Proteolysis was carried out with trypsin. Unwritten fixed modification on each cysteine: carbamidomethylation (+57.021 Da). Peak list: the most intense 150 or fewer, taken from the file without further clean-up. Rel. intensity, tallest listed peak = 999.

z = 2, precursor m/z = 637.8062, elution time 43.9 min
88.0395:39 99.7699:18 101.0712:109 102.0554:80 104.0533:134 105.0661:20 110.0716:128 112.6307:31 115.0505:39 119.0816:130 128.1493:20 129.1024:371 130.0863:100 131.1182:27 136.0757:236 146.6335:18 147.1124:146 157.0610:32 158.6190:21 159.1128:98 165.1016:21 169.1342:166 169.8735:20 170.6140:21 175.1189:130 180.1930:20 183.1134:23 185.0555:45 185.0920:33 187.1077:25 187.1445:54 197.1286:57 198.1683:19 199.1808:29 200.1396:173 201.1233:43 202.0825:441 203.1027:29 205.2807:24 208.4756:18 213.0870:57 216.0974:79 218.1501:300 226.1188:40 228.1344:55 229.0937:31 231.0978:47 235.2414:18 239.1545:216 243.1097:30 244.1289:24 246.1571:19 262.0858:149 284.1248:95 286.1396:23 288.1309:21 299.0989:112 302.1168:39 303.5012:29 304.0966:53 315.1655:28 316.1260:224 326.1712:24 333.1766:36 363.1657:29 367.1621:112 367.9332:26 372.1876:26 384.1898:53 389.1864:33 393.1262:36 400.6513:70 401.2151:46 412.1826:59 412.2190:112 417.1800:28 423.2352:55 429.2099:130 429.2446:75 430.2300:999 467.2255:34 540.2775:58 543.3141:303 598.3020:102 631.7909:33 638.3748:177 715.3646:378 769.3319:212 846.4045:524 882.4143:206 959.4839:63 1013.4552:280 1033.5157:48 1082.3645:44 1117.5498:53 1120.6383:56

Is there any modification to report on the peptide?
No, none to report.

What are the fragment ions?
147.1124 y1+ +K, 218.1501 y2+ +A, 333.1766 y3+ +D, 430.2300 y4+ +P, 543.3141 y5+ +I, 715.3646 y7+ +GD, 846.4045 y8+ +M, 959.4839 y9+ +L, 202.0825 b2+ +SN, 316.1260 b3+ +N, 429.2099 b4+ +L, 129.1024 y1-H2O+, 130.0863 y1-NH3+, 200.1396 y2-H2O+, 201.1233 y2-NH3+, 315.1655 y3-H2O+, 412.2190 y4-H2O+, 185.0555 b2-NH3+, 299.0989 b3-NH3+, 412.1826 b4-NH3+, 288.1309 a3+, 401.2151 a4+, 185.0920 PD-CO internal, 213.0870 PD internal, 228.1344 NL internal, 229.0937 NN internal, 284.1248 PDA internal, 286.1396 GDI internal, 304.0966 MGD internal, 326.1712 DIP internal, 417.1800 LMGD internal, 88.0395 immonium D, 104.0533 immonium M

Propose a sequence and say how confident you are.
SNNLMGDIPDAK - confident, 99%
Probably co-isolated: TCMICADTFR [z=2] - 175.1189 y1+, 262.0858 b2+, 393.1262 b3+, 423.2352 y3+, 769.3319 y6+, 882.4143 y7+, 1013.4552 y8+